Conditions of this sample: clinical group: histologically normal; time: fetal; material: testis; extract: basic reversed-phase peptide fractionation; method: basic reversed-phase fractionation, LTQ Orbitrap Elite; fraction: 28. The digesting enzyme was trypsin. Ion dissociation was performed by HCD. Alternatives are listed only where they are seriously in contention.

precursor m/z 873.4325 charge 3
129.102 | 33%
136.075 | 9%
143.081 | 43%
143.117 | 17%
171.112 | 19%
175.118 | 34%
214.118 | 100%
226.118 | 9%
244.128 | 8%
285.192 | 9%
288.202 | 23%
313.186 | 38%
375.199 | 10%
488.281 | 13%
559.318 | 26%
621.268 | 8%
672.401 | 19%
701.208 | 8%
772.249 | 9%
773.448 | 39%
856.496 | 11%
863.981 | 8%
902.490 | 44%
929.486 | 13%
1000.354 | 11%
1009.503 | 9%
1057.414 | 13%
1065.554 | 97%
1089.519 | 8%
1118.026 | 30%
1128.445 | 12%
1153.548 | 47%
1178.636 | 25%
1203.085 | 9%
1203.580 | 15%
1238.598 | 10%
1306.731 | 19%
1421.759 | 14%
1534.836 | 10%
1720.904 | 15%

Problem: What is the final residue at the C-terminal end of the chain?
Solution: The residue is arginine (R).

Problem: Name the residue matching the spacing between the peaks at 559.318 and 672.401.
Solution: The peaks are 113.083 apart, matching leucine or isoleucine (L/I) with residue mass 113.084.

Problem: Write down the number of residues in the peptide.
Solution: 23 residues in total.

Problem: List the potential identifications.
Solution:
1. [Carbamyl]-VAVAGC[Carbamidomethyl]C[Carbamidomethyl]HGELDKIYETLALAER (confidence 99%)

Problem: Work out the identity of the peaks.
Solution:
immonium Y 136.08
b1 143.08
int(AV-CO) 143.12
int(AV) 171.11
y1 175.12
b2 214.12
int(DK) 244.13
a3 285.19
b3 313.19
y3 375.20
y4 488.28
y5 559.32
y6 672.40
y7 773.45
y8 902.49
y16^2 929.49
y17^2 1009.50
y9 1065.55
y18^2 1089.52
y19^2 1118.03
y20^2 1153.55
y10 1178.64
y21^2 1203.09
y21^2 isotope 1203.58
y22^2 1238.60
y11 1306.73
y12 1421.76
y13 1534.84
y15 1720.90

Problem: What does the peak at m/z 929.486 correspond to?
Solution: m/z 929.486 is labelled y16^2, which refers to the last 16 residues (HGELDKIYETLALAER), charge 2+.

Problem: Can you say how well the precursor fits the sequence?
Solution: Theory gives m/z 873.4282; the error is then +4.9 ppm.